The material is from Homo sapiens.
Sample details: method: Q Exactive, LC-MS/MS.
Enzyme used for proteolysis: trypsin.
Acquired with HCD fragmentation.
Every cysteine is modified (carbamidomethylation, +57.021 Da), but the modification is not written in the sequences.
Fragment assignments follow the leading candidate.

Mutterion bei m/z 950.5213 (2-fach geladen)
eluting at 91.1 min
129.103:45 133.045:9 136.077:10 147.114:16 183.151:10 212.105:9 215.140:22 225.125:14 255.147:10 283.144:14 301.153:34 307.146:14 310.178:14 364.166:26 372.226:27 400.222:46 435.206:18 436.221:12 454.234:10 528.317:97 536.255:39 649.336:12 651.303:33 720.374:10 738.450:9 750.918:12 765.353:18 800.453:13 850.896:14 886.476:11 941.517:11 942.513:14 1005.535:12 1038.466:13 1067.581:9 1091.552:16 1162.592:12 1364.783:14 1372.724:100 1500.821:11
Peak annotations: 129.103 y1-H2O | 133.045 immonium C(cam) | 147.114 y1 | 215.140 IT internal | 283.144 b3-H2O | 301.153 b3 | 307.146 y2 | 364.166 y3 | 372.226 a4 | 400.222 b4 | 435.206 y4 | 528.317 b5 | 536.255 y5 | 649.336 y6 | 720.374 y7 | 738.450 b7 | 750.918 y14++ | 800.453 y15++ | 886.476 y17++ | 941.517 p-H2O++ | 1067.581 b10 | 1091.552 y10 | 1162.592 y11 | 1364.783 b13 | 1372.724 y13 | 1500.821 y14
Rank 1: KGDVKPLAEQ(+0.98)IAITAGCK - confident
Calculated monoisotopic mass: 1899.0135 Da | Intensity explained: 77% | From protein: Liver carboxylesterase 1 (CES1, P23141) | Location: 258-275 | Taxon: Homo sapiens | Measured neutral mass: 1899.028 Da